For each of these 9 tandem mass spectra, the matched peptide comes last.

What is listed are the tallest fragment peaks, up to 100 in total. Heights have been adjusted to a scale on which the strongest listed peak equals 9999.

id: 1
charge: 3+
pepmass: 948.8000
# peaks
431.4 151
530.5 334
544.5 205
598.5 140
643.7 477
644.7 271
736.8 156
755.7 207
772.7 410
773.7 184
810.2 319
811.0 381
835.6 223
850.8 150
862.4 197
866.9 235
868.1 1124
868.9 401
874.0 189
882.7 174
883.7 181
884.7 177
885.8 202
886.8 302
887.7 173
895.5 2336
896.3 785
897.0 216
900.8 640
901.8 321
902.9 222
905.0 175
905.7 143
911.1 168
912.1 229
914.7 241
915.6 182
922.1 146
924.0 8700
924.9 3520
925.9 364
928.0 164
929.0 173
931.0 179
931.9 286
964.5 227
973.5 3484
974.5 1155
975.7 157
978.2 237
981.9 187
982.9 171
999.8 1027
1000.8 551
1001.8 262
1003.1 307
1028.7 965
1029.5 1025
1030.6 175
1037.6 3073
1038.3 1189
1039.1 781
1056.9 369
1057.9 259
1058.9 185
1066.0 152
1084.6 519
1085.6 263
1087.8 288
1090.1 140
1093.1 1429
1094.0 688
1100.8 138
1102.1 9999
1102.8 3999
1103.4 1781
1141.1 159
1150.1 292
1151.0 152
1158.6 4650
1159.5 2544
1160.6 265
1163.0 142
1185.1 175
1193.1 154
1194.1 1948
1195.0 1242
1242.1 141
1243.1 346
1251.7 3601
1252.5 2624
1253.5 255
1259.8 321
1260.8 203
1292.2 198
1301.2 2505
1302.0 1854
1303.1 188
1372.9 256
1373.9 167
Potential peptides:
1. LMVDAIEQVGGIFVITADHGNAEDMAK, strong
Precursor error: -1.8 ppm
Peak identities: y15^2 = 810.2; y11 = 1158.6; y11+i = 1159.5

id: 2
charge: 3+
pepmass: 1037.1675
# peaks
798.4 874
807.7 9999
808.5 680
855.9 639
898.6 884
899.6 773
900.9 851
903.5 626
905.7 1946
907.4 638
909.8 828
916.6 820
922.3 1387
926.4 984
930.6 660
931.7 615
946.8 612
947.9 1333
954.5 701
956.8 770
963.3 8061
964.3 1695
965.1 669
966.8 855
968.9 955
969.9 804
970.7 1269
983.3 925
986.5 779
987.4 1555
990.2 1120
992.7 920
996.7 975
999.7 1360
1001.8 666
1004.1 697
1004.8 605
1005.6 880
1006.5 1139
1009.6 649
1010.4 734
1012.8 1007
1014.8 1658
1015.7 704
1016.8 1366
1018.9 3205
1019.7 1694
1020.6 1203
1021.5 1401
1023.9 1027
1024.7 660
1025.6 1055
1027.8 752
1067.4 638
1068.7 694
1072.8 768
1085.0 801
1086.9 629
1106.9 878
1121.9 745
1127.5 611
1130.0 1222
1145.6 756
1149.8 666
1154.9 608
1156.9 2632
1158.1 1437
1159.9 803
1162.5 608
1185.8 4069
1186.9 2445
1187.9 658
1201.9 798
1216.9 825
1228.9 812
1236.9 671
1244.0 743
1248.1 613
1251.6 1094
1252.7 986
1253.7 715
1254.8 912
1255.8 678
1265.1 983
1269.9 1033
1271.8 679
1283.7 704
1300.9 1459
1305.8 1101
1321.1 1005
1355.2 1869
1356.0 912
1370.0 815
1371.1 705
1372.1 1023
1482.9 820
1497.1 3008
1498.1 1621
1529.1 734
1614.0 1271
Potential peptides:
1. LWAVIADEMGVDPVPFDGESFNLESLMK, strong
Precursor error: -0.6 ppm
Peak identities: y14^2 = 807.7; b8 = 898.6; y16^2 = 905.7; y17^2 = 963.3; y18^2 or b19-18^2 = 1012.8; b10 = 1086.9; y20^2 = 1106.9; b11 = 1185.8; b11+i = 1186.9; y22^2 = 1228.9; y11-18 = 1236.9; y11 = 1254.8; y11+i = 1255.8; b12 = 1300.9; y12 = 1370.0; y12+i = 1371.1; b14 = 1497.1; b14+i = 1498.1; y14 = 1614.0

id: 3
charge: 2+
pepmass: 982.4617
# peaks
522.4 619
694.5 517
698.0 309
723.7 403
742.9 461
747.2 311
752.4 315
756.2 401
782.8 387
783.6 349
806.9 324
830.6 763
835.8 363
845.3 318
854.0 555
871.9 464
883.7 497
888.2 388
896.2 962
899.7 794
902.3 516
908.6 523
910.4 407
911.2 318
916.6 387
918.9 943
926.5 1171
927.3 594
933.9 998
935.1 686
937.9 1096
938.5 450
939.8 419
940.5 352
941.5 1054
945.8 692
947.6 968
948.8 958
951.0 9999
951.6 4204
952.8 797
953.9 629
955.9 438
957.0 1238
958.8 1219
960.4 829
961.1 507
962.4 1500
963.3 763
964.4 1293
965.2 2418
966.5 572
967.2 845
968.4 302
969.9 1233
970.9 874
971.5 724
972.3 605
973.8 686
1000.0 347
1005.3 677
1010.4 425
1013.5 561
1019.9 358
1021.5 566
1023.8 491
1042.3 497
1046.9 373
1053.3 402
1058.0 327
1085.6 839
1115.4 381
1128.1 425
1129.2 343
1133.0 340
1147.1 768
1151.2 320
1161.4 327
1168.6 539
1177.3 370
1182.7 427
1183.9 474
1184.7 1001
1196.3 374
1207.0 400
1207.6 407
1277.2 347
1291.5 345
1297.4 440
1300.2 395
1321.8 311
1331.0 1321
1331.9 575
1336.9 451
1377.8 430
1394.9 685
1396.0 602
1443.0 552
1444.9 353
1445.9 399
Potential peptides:
1. IKVDNPIVEM[Oxidation]DGDEM[Oxidation]AR, strong
Precursor error: +3.1 ppm
Peak identities: a7 = 752.4; y9 = 1085.6; y10 = 1184.7

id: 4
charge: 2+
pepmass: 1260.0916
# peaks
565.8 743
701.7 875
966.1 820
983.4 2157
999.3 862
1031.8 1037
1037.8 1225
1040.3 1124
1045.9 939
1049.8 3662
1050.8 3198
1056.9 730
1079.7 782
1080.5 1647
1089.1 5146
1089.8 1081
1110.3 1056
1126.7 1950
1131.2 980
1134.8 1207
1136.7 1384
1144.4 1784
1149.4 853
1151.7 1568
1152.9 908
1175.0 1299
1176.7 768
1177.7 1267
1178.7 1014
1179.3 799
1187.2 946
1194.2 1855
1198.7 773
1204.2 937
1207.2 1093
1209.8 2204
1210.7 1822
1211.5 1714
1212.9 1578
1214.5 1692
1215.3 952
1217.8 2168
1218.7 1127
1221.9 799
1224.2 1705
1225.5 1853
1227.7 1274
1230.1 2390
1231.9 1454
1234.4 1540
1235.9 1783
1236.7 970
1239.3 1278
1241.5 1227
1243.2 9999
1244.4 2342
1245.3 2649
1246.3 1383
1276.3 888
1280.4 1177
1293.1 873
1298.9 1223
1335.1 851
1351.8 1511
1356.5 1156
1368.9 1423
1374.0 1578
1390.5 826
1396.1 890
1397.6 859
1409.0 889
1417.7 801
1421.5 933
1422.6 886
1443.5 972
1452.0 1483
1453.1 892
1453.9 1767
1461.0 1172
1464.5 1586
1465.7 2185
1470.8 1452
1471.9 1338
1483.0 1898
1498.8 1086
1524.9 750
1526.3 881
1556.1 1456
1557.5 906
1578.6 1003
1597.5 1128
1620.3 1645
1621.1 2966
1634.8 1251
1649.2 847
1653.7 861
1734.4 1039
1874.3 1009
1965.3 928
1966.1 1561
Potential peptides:
1. NTQPNPTFHNFGDSNFLVADQR, strong
Precursor error: +2.4 ppm
Peak identities: y9 = 1049.8; y19-18^2 = 1079.7; b10 = 1151.7; y13-17 = 1465.7; b13 = 1470.8; b13+i = 1471.9; b14 = 1557.5; b15-18 = 1653.7

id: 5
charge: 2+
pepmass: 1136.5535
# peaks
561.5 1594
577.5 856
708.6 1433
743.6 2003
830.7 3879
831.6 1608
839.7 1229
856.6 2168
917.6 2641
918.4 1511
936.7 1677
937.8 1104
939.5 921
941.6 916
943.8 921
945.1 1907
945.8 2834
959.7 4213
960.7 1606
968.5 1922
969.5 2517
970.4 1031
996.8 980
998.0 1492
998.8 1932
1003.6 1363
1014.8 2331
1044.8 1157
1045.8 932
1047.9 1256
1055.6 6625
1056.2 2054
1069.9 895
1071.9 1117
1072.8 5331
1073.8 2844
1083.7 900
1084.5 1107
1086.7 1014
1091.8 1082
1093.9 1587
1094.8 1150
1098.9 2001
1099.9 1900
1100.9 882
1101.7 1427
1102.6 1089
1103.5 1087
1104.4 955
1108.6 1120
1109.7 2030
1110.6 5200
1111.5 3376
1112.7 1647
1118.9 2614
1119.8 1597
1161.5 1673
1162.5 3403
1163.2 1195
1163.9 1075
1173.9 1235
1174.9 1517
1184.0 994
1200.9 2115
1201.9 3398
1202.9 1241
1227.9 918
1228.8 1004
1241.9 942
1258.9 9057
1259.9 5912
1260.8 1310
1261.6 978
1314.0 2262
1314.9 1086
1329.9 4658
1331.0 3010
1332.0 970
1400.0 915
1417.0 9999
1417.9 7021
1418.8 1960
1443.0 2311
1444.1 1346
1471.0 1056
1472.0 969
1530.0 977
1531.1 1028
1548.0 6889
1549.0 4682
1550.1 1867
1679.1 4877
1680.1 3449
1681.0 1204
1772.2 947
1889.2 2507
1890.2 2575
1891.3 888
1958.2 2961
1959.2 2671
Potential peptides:
1. LGVNPIMMSAGELESGNAGEPAK, very strong
Precursor error: +2.2 ppm
Peak identities: b7-17 = 708.6; y8 = 743.6; y9 = 830.7; y9+i = 831.6; b8-17 = 839.7; b8 = 856.6; b9 = 943.8; y10 = 959.7; y10+i = 960.7; b10-18 = 996.8; b10 = 1014.8; b11 = 1071.9; y11 = 1072.8; y11+i = 1073.8; b12 = 1200.9; y12 = 1201.9; y12+i = 1202.9; y13 = 1258.9; y13+i = 1259.9; b13 = 1314.0; b13+i = 1314.9; y14 = 1329.9; y14+i = 1331.0; y15 = 1417.0; y15+i = 1417.9; b14 = 1443.0; b14+i = 1444.1; b15 = 1530.0; b15+i = 1531.1; y16 = 1548.0; y16+i = 1549.0; y17 = 1679.1; y17+i = 1680.1; b18 = 1772.2; y19 = 1889.2; y19+i = 1890.2; b20 = 1958.2; b20+i = 1959.2

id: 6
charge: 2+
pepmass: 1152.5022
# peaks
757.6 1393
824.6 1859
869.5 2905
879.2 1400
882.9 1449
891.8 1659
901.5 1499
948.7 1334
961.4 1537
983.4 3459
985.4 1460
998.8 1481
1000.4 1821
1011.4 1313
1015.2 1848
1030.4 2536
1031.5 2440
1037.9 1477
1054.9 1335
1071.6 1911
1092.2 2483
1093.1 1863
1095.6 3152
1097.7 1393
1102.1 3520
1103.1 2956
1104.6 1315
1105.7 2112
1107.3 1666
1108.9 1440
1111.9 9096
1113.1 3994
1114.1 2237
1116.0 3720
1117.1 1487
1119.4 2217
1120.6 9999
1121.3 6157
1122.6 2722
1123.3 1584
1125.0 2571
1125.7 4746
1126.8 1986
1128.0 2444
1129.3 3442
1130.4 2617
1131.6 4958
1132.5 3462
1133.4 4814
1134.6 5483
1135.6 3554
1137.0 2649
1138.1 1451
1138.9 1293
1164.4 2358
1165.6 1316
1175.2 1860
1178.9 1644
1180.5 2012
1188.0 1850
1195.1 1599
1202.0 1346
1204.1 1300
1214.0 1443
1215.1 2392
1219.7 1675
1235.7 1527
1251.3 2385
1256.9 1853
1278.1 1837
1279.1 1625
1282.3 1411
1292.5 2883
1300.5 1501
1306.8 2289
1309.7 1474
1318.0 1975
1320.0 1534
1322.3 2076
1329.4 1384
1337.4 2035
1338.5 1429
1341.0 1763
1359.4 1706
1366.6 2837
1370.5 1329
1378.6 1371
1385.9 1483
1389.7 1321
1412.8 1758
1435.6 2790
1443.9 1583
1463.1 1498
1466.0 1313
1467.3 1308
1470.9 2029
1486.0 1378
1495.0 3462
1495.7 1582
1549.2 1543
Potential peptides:
1. HAGEIFDVEEEM[Oxidation]GSFNTYGR, strong
Precursor error: +4.2 ppm
Peak identities: b8 = 869.5; y8 = 901.5; y12 = 1435.6

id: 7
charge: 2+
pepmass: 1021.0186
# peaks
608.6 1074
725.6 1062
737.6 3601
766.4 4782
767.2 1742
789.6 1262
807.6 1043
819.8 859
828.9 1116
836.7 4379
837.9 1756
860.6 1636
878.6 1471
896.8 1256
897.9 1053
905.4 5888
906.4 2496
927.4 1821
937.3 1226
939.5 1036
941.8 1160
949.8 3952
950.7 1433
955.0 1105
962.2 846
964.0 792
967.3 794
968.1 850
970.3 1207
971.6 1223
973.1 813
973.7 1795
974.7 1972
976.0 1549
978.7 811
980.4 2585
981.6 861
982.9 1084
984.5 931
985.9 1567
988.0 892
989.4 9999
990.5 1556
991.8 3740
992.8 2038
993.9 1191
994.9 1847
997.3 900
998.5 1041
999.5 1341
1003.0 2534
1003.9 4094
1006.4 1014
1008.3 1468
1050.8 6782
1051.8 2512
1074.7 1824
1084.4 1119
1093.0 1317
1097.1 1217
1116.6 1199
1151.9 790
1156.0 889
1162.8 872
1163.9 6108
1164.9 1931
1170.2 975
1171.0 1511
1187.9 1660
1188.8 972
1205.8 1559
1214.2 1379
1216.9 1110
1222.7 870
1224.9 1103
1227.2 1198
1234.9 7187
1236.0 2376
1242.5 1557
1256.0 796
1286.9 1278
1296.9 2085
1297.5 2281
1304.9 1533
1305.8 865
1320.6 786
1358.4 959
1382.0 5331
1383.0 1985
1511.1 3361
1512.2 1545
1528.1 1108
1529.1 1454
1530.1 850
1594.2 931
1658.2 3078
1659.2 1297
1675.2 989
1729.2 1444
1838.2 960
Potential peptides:
1. GPGTAM[Oxidation]EFALTLVEQLYGK, very strong
Precursor error: -0.6 ppm
Peak identities: y5 = 608.6; y6 = 737.6; b8-18 = 789.6; b8 = 807.6; y7 = 836.7; b9-18 = 860.6; b9 = 878.6; y8 = 949.8; y8+i = 950.7; b10-18 = 973.7; b10 = 991.8; y9 = 1050.8; y9+i = 1051.8; b11-18 = 1074.7; y10 = 1163.9; y10+i = 1164.9; b12-18 = 1187.9; b12-18+i = 1188.8; b12 = 1205.8; y11-18 = 1216.9; y11 = 1234.9; y11+i = 1236.0; b13-18 = 1286.9; b13 = 1304.9; b13+i = 1305.8; y12 = 1382.0; y12+i = 1383.0; y13 = 1511.1; y13+i = 1512.2; y14 = 1658.2; y14+i = 1659.2; y15 = 1729.2; b17 = 1838.2

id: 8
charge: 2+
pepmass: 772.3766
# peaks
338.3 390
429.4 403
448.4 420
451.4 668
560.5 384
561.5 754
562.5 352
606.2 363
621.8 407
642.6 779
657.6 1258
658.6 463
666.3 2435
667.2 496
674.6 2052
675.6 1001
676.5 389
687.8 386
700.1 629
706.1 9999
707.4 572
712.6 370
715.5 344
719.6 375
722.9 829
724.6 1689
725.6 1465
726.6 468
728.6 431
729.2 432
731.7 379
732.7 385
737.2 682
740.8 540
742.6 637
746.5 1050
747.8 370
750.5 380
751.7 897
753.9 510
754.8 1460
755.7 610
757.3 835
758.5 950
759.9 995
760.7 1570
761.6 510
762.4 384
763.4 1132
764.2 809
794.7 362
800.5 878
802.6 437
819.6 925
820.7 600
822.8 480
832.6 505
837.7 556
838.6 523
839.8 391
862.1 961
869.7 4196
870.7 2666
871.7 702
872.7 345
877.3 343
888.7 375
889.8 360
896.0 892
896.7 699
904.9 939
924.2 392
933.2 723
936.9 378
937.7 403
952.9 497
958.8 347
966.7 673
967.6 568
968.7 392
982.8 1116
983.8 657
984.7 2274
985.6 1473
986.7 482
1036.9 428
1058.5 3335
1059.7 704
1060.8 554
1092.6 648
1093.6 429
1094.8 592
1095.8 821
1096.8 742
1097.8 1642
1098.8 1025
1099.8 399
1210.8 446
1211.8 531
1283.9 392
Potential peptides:
1. EGFIIDM[Oxidation]DGVIYR, very strong
Precursor error: -0.1 ppm
Peak identities: y2 = 338.3; b4-18 = 429.4; y3 = 451.4; b5 = 560.5; b6-18 = 657.6; b6-18+i = 658.6; precursor-18^2 = 763.4; y7 = 869.7; y7+i = 870.7; b8 = 937.7; y8 = 984.7; y8+i = 985.6; y9 = 1097.8; y9+i = 1098.8; y10 = 1210.8

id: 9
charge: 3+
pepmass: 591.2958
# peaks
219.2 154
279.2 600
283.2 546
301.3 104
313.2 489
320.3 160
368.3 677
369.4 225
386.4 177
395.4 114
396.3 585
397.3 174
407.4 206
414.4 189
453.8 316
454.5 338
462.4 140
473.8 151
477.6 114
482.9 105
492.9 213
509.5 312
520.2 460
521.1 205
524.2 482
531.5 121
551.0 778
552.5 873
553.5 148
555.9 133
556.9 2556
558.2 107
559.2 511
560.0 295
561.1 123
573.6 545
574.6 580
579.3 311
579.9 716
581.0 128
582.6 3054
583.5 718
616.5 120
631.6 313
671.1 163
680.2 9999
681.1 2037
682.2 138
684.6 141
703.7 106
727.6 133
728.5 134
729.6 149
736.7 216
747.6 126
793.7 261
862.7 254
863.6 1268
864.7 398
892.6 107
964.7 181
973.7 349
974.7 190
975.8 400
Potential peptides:
1. EGNLPSAGPPNPSEHLR, strong
Precursor error: +0.4 ppm
Peak identities: y10^2 = 552.5; y13^2 = 680.2; y14^2 = 736.7

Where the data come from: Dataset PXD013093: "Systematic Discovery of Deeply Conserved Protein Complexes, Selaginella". This one is from Selaginella moellendorffii. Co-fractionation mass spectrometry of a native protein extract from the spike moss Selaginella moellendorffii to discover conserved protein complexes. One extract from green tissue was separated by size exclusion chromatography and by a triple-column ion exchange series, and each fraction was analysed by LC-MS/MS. Enzyme: trypsin. For these measurements the instrument was Orbitrap Fusion Lumos. The fragment scans are low resolution (about ±0.5 m/z).